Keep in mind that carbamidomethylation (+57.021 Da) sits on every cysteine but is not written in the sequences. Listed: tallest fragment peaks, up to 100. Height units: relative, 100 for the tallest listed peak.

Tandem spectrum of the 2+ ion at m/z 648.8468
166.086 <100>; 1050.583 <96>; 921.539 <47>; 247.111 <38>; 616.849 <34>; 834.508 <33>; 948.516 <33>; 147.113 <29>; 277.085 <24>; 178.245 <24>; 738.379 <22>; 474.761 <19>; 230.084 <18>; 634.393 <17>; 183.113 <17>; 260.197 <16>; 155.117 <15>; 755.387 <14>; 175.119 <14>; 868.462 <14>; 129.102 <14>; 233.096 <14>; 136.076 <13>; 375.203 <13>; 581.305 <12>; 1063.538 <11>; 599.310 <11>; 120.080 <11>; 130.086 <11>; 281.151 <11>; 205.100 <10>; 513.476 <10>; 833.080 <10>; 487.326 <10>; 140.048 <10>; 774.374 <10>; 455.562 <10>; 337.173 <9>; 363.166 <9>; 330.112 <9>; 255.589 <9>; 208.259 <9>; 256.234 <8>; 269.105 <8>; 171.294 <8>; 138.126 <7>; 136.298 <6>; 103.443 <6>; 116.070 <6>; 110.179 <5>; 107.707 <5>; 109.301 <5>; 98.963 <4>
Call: VM(+15.99)ESSLFNLIK (99%)
Mods: oxidation on M2
Formula: C58H97N13O18S
Calculated monoisotopic mass: 1295.6795 Da
Precursor error: -0.4 ppm
Bonds covered: 8 of 10
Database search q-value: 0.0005
Source protein: Phosphoribosylformylglycinamidine synthase (purL, A0A2G8IAN7)
Protein positions: 183-193
Species: Prevotella intermedia
Neutral mass: 1295.679 Da
Stretches of unproven order: S5-L6, N8-L9
Fragment annotation: immonium F at 120.080, y1-H2O at 129.102, y1-NH3 at 130.086, y1 at 147.113, b2-CH4SO at 183.113, b2 at 247.111, y2 at 260.197, internal LFN at 375.203, y4 at 487.326, y10^2 at 599.310, p-CH4SO^2 at 616.849, y5 at 634.393, y7 at 834.508, y8 at 921.539, y9 at 1050.583

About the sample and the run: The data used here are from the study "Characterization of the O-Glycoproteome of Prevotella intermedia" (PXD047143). The sample was taken from Prevotella intermedia ATCC 25611 = DSM 20706. Sample details: strain: ATCC 25611. The protein sample was treated with trypsin for digestion. The instrument used was Orbitrap Fusion Lumos.